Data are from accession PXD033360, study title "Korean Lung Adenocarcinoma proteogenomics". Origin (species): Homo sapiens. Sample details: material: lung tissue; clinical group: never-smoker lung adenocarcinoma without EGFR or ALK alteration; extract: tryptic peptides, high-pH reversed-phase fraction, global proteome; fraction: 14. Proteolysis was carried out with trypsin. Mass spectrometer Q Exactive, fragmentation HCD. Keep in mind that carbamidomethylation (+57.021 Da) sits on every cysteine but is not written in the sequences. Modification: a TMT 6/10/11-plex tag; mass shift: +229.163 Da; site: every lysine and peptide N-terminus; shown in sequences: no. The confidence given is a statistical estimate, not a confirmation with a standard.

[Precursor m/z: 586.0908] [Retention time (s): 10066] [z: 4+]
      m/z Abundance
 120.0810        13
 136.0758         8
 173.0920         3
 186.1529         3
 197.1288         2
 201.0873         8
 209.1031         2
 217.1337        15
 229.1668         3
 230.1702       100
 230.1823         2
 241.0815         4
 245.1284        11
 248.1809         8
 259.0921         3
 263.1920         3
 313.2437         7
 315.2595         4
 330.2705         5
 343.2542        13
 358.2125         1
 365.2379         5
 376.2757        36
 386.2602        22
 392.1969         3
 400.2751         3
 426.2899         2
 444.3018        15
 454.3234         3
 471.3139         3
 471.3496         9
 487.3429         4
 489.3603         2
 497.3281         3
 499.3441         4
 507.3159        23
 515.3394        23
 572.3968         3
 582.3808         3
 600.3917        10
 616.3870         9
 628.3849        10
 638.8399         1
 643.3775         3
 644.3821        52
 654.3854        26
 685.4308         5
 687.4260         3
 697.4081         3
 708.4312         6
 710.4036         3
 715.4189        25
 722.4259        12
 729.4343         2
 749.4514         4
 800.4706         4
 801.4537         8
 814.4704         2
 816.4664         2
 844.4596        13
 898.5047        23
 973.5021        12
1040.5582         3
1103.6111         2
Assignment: LTAEAEELKPFFMK (99%)
Modifications: only the fixed ones
Molecular formula: C101[13C]12H180N19[15N]3O28S
Precursor error: -1.3 ppm
Source protein: Sterol O-acyltransferase 1 (SOAT1, P35610)
Position in protein: 54-67
Organism: Homo sapiens
Neutral mass: 2340.334 Da
Order taken from the database: none
Ions assigned:
- immonium F, 120.0810
- internal-TA, 173.0920
- internal-AE, 201.0873
- internal-PF-CO, 217.1337
- whole tag, 230.1702
- internal-EE-H2O, 241.0815
- internal-PF, 245.1284
- internal-EE, 259.0921
- a(1), 315.2595
- b(1), 343.2542
- y(1), 376.2757
- internal-PFF, 392.1969
- b(2)-H2O, 426.2899
- b(2), 444.3018
- internal-LK, 471.3496
- a(3), 487.3429
- b(3)-H2O, 497.3281
- y(2), 507.3159
- b(3), 515.3394
- internal-ELK-H2O, 582.3808
- internal-ELK, 600.3917
- a(4), 616.3870
- y(6)(2+), 628.3849
- b(4), 644.3821
- y(3), 654.3854
- a(5), 687.4260
- b(5)-H2O, 697.4081
- b(5), 715.4189
- b(9)(2+), 722.4259
- internal-EELK, 729.4343
- y(8)(2+), 749.4514
- y(4), 801.4537
- a(6), 816.4664
- b(6), 844.4596
- y(5), 898.5047
- b(7), 973.5021